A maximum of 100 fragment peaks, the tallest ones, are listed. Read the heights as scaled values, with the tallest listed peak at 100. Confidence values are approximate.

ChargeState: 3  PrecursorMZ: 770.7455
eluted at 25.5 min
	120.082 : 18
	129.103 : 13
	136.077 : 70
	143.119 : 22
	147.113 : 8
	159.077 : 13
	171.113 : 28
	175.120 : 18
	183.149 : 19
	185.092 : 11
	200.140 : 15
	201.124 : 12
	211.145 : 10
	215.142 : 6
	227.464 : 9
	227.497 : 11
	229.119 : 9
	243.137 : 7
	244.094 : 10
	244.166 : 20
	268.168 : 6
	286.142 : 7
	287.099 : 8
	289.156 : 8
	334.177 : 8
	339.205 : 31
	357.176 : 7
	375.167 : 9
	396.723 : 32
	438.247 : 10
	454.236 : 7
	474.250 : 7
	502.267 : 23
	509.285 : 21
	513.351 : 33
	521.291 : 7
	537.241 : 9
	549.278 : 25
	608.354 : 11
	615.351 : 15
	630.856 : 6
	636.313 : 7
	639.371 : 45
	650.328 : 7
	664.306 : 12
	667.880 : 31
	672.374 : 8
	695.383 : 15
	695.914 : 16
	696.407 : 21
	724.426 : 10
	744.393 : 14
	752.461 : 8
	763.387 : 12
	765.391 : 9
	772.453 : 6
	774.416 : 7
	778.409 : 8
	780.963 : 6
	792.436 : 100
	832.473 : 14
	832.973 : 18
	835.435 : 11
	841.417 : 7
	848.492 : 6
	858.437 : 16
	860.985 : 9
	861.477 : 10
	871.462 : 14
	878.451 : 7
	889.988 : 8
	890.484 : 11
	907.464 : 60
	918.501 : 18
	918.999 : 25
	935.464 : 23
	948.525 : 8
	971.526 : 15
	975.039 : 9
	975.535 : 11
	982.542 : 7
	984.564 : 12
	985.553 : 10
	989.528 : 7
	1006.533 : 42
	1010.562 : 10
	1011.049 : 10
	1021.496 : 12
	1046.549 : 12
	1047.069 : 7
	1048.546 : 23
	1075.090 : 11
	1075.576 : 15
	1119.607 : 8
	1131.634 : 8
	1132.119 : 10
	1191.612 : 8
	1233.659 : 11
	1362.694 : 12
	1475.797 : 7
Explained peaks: {"147.113": "y1 +K", "244.166": "y2 +P", "438.247": "y4 +GH", "509.285": "y5 +A", "608.354": "y6 +V", "695.383": "y7 +S", "792.436": "y8 +P", "396.723": "y8^2+", "907.464": "y9 +D", "454.236": "y9^2+", "1006.533": "y10 +V", "1119.607": "y11 +I", "1233.659": "y12 +N", "1362.694": "y13 +E", "1475.797": "y14 +I", "171.113": "b2 +VA", "334.177": "b3 +Y", "672.374": "b6 +PIQ", "835.435": "b7 +Y", "948.525": "b8 +I", "1191.612": "b10 +EN", "129.103": "y1-18", "774.416": "y8-18", "143.119": "a2", "339.205": "int. PIQ", "357.176": "int. IEN", "502.267": "int. YPIQ", "549.278": "int. PSVAGH", "615.351": "int. PIQYI", "744.393": "int. PIQYIE", "136.077": "Imm-Y"}
First choice: VAYPIQYIENIVDPSVAGHPK
Posterior probability: 99%
PTMs: none
Elemental formula: C107H164N26O31
Order taken from the database: V1-A2, P4-Q6, G18-H19

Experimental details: Peptides were produced with trypsin as the protease. Fragmentation by HCD; spectra measured on Q Exactive HF.